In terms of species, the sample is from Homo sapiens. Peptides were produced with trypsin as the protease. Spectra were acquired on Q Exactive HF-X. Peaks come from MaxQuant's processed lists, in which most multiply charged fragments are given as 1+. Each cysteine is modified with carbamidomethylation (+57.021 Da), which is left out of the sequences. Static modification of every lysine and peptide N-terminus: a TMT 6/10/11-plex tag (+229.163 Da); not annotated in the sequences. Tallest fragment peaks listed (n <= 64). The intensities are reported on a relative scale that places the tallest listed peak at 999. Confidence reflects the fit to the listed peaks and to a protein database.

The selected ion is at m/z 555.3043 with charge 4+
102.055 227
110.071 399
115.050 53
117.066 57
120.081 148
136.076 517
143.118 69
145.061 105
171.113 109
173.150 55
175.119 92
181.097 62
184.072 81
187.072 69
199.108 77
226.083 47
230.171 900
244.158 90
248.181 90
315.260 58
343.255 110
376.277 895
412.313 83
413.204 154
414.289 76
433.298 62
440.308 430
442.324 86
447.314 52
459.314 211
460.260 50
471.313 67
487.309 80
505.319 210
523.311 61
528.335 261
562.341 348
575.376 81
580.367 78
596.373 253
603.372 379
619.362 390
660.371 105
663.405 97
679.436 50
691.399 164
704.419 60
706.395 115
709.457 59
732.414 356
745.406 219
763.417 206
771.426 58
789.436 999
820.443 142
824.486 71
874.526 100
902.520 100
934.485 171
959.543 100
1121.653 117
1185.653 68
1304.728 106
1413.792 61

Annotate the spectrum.
376.277: y(1) | 523.311: y(2) | 660.371: y(3) | 1185.653: y(8) | 343.255: b(1) | 414.289: b(2) | 471.313: b(3) | 528.335: b(4) | 691.399: b(5) | 820.443: b(6) | 934.485: b(7) | 459.314: y(2)-CH4SO | 596.373: y(3)-CH4SO | 709.457: y(4)-CH4SO | 824.486: y(5)-CH4SO | 1121.653: y(8)-CH4SO | 315.260: a(1) | 663.405: a(5) | 413.204: int. PTVD | 102.055: imm E | 110.071: imm H | 136.076: imm Y | 230.171: tag ion

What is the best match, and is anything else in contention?
LAGGYENVPTVDIHM[+15.9949]K, very strong

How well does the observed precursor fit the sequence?
A theoretical m/z of 555.3040 puts the error at +0.5 ppm.

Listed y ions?
y1, y2, y3 and y8.